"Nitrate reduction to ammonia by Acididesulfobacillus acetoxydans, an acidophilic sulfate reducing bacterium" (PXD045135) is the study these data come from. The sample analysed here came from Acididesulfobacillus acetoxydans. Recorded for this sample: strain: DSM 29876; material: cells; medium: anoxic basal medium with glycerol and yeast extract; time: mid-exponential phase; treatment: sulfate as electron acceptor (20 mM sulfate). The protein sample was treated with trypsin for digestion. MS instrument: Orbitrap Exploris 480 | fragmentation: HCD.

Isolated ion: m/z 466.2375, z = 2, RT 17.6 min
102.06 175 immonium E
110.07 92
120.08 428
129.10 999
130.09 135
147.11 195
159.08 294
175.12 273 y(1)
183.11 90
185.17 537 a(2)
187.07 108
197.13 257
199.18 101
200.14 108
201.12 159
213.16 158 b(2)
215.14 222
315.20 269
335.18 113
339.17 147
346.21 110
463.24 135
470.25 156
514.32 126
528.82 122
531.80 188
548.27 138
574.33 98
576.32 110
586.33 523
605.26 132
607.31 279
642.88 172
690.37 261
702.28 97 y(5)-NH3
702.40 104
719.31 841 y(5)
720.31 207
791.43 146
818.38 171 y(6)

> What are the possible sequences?
LVNWEDR, 98%

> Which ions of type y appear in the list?
y1, y5 and y6.

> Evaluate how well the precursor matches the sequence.
Referenced to the computed m/z of 466.2352, the error is +4.8 ppm.